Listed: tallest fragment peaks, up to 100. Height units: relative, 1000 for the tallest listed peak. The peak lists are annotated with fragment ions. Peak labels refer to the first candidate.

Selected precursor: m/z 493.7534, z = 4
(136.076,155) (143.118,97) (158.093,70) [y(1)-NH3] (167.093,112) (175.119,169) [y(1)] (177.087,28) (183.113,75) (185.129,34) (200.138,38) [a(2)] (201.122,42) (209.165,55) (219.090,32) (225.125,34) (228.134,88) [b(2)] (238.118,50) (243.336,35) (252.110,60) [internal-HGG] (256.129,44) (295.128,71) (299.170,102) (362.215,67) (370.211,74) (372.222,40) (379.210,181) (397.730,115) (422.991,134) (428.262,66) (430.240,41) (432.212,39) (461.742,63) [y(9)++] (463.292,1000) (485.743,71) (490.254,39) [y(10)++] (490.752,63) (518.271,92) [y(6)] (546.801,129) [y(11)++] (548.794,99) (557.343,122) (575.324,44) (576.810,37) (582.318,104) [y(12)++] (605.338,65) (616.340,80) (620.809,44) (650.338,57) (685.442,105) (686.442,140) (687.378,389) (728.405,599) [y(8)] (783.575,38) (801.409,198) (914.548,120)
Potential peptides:
* LNVHGGAC(cam)ALGH(cam)PIGASGAR (0.40)
Measured neutral mass: 1970.984 Da

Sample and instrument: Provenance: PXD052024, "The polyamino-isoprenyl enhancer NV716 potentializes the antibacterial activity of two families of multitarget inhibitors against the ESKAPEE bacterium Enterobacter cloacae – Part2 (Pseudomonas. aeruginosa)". The sample was taken from Pseudomonas aeruginosa BWHPSA046. The sample: strain: PAO1; material: total cell lysate; extract: streptavidin enrichment of desthiobiotin-clicked proteins. The proteins underwent trypsin digestion. MS instrument: Q Exactive Plus. Multiply charged fragments may be listed at their singly charged m/z, since the data were charge-deconvoluted.